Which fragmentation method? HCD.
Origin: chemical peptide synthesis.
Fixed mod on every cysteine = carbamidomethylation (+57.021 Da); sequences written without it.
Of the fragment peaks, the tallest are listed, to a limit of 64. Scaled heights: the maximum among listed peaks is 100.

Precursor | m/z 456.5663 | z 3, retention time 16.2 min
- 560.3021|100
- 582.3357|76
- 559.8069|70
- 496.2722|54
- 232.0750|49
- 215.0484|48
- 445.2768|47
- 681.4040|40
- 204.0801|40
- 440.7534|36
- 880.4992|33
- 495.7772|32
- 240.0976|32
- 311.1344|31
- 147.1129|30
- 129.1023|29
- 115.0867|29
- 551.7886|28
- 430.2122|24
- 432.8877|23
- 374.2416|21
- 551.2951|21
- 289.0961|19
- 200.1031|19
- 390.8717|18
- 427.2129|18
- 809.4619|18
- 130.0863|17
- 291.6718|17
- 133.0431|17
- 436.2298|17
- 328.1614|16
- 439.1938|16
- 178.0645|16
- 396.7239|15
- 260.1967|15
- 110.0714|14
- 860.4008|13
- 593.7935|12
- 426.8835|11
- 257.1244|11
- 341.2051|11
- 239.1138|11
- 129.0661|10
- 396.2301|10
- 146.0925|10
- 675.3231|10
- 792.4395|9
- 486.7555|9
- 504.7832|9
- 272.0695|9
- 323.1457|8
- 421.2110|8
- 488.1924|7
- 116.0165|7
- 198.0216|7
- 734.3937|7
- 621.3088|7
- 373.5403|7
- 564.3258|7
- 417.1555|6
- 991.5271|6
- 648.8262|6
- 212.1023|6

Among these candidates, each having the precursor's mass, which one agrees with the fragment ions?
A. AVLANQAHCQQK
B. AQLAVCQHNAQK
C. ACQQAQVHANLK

Answer: C (ACQQAQVHANLK). Matched b and y ions: 2 for A, 3 for B and 15 for C.

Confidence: firm
Fragment ions: 147.11 is y1; 260.20 is y2; 374.24 is y3; 445.28 is y4; 582.34 is y5; 291.67 is y5 2+; 681.40 is y6; 341.21 is y6 2+; 809.46 is y7; 880.50 is y8; 440.75 is y8 2+; 504.78 is y9 2+; 648.83 is y11 2+; 432.89 is y11 3+; 232.08 is b2; 488.19 is b4; 129.10 is y1-H2O; 130.09 is y1-NH3; 792.44 is y7-NH3; 396.72 is y7-NH3 2+; 991.53 is y9-NH3; 496.27 is y9-NH3 2+; 560.30 is y10-NH3 2+; 204.08 is a2; 200.10 is QA internal; 257.12 is QQ internal; 289.10 is CQ internal; 323.15 is HAN internal; 328.16 is QQA internal; 417.16 is CQQ internal; 436.23 is AQVH internal; 110.07 is imm H; 133.04 is imm C(cam)